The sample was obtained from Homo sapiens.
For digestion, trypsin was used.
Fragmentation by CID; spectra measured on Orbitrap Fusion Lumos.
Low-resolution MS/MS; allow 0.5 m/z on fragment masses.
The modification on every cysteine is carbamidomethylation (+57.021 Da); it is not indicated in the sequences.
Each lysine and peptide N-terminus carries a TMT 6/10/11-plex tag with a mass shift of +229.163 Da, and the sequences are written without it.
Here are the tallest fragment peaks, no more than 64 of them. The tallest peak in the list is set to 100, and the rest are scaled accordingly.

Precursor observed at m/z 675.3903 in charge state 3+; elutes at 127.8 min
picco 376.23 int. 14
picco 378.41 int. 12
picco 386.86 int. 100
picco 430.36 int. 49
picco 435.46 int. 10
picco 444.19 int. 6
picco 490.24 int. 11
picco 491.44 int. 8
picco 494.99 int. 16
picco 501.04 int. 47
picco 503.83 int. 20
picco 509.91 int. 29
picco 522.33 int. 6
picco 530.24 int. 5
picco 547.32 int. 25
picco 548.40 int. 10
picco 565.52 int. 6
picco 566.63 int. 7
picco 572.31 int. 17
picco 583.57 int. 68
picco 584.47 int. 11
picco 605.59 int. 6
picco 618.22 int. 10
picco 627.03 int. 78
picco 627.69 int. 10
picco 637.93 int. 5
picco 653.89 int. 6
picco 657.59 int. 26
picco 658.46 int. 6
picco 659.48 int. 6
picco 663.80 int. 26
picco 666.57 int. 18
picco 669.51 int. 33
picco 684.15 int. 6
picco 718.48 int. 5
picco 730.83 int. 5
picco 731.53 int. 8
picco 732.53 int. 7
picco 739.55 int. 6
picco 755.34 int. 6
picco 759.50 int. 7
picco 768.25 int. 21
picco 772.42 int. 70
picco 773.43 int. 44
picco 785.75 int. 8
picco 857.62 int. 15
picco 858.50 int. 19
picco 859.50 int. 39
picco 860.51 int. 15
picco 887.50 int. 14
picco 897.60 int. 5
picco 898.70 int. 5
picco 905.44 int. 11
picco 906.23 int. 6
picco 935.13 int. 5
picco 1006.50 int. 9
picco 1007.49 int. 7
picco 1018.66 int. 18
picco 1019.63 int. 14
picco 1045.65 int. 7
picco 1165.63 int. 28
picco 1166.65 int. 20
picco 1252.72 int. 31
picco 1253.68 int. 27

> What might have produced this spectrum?
QIIFSSLFSPQGNK
Estimated probability: 99%

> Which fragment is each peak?
376.23 -> y1+, 490.24 -> y2+, 547.32 -> y3+, 772.42 -> y5+, 386.86 -> y5++, 859.50 -> y6+, 430.36 -> y6++, 1006.50 -> y7+, 503.83 -> y7++, 731.53 -> b4+, 905.44 -> b6+, 1018.66 -> b7+, 509.91 -> b7++, 1165.63 -> b8+, 583.57 -> b8++, 1252.72 -> b9+, 627.03 -> b9++, 739.55 -> b11++, 530.24 -> y3-NH3+, 755.34 -> y5-NH3+, 494.99 -> y7-H2O++, 887.50 -> b6-H2O+, 501.04 -> b7-H2O++, 666.57 -> b10-H2O++, 669.51 -> precursor-H2O+++, 548.40 -> y3+ isotope, 773.43 -> y5+ isotope, 860.51 -> y6+ isotope, 1007.49 -> y7+ isotope, 1019.63 -> b7+ isotope, 1166.65 -> b8+ isotope, 1253.68 -> b9+ isotope